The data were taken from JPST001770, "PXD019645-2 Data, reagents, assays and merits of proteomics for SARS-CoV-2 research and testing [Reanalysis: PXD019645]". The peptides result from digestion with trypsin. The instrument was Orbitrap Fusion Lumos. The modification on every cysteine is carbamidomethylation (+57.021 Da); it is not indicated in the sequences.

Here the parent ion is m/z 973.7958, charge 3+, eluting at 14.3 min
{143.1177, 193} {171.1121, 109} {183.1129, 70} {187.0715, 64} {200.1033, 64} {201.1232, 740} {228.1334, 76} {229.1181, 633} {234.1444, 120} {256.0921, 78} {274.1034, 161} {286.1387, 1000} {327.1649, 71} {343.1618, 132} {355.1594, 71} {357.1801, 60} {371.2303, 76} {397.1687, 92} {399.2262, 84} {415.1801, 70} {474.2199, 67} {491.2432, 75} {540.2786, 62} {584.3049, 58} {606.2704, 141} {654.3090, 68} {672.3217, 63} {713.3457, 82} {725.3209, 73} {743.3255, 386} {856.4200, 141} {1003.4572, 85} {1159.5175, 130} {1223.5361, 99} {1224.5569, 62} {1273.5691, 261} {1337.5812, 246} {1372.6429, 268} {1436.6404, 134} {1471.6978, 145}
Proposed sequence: DLGLGDTVEGLDAQVVNGYM(ox)IHDQESK 0.99
Molecular formula: C123H195N33O47S
Explained intensity: 82%
Ions assigned: 143.1177: int LG-CO; 171.1121: int LG; 187.0715: int EG; 200.1033: int AQ; 201.1232: a2; 228.1334: int QV; 229.1181: b2; 234.1444: y2; 256.0921: int GDT-H2O; 274.1034: int GDT; 286.1387: b3; 343.1618: int GLGD; 371.2303: a4; 399.2262: b4; 415.1801: int EGLD; 474.2199: y4-NH3; 491.2432: y4; 606.2704: y5; 654.3090: b7-H2O; 672.3217: b7; 725.3209: y6-H2O; 743.3255: y6; 856.4200: y7; 1003.4572: y8; 1223.5361: y10; 1337.5812: y11; 1372.6429: y12-CH4SO; 1436.6404: y12